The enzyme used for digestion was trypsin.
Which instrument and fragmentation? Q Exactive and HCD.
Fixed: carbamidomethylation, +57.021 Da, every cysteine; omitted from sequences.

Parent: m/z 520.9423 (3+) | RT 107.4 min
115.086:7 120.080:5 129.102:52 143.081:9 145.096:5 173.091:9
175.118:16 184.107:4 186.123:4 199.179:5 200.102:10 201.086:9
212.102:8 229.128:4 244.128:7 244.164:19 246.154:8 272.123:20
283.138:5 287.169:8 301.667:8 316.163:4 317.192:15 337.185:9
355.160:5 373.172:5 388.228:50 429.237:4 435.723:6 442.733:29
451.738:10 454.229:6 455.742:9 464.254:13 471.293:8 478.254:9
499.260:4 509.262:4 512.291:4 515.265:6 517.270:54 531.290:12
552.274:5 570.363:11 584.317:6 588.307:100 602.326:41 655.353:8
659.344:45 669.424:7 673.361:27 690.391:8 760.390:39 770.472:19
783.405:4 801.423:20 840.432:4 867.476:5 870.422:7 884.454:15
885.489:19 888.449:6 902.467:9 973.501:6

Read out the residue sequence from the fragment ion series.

Neutral mass 1559.805 Da (precursor m/z 520.9423, 3+).

From the C-terminus, the y series, with water plus one proton (19.018) as its origin:
y1 175.118: +156.100 = R
y2 246.154: +71.036 = A
y3 317.192: +71.038 = A
y4 388.228: +71.036 = A
y5 517.270: +129.042 = E
y6 588.307: +71.037 = A
y7 659.344: +71.037 = A
y8 760.390: +101.046 = T
y9 888.449: +128.059 = Q
Last y ion to MH+: 672.36 = a gap (residues unknown)

b series from the N-terminal end, starting value H+ (1.007):
b2 186.123: +185.116 = a gap consistent with G + K
b3 287.169: +101.046 = T
b5 531.290: +244.121 = a gap consistent with F + P, or L/I + M
b6 602.326: +71.036 = A
b7 673.361: +71.035 = A
b8 801.423: +128.062 = Q
b9 902.467: +101.044 = T
b10 973.501: +71.034 = A

These singly charged ions give only part of the sequence: <gap 185.116>T<gap 244.121>AAQTAAEAAAR.

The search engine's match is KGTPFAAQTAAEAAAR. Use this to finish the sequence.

185.116 Da is KG, whose residues add up to 185.116.
244.121 Da is PF, whose residues add up to 244.121.
Peptide mass: 1559.806 Da (calculated).

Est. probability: 0.99
Annotation:
115.086  internal-AA-CO
120.080  imm F
143.081  internal-AA
145.096  internal-TA-CO
173.091  internal-TA
175.118  y1
186.123  b2
200.102  internal-AQ
201.086  internal-AE
229.128  y2-NH3
244.128  internal-TAA
246.154  y2
272.123  internal-AAE
287.169  b3
301.667  b6²⁺
316.163  internal-PFA
317.192  y3
337.185  b7²⁺
373.172  internal-TAAE
388.228  y4
435.723  y9-H2O²⁺
442.733  b9-H2O²⁺
451.738  b9²⁺
478.254  b10-H2O²⁺
499.260  y5-H2O
515.265  precursor-NH3³⁺
517.270  y5
531.290  b5
584.317  b6-H2O
588.307  y6
602.326  b6
655.353  b7-H2O
659.344  y7
673.361  b7
760.390  y8
783.405  b8-H2O
801.423  b8
884.454  b9-H2O
888.449  y9
902.467  b9
973.501  b10